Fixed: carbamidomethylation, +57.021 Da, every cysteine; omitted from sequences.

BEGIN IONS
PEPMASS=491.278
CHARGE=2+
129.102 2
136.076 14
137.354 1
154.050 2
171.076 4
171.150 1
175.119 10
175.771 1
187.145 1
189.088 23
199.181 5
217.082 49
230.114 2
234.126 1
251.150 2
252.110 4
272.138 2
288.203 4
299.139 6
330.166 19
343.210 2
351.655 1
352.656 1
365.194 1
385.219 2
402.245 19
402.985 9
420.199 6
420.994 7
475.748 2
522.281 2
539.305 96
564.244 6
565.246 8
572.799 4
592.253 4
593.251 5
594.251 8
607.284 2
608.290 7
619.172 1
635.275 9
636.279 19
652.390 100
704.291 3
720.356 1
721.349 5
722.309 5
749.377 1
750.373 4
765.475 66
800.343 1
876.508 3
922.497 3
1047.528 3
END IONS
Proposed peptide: SEILHNLR
How sure: 99%
Modifications: none; Calculated monoisotopic mass: 980.5403 Da; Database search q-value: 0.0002; Source protein: DNA primase large subunit (LOC113501495, A0A7E5WDG2); Species: Trichoplusia ni; Measured neutral mass: 980.541 Da; Order taken from the database: S1-E2
Identified fragments: 175.119: y1 +R, 288.203: y2 +L, 402.245: y3 +N, 539.305: y4 +H, 652.390: y5 +L, 765.475: y6 +I, 217.082: b2 +SE, 330.166: b3 +I, 385.219: y3-NH3, 522.281: y4-NH3, 876.508: y7-H2O, 189.088: a2, 251.150: int(LH), 252.110: int(HN), 365.194: int(LHN)

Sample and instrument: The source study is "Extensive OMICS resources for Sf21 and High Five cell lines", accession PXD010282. The study covers Spodoptera frugiperda and Trichoplusia ni. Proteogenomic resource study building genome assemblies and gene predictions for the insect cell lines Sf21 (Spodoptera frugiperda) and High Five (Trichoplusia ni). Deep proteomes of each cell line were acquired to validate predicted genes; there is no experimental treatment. Experimental condition: strain: High Five; material: cells; extract: tryptic peptides, high pH reversed-phase prefractionated; method: MaxQuant Andromeda peak list, HCD FTMS. Enzyme: trypsin. These are deconvoluted peaks, so an ion of higher charge, the precursor included, can appear at its 1+ m/z.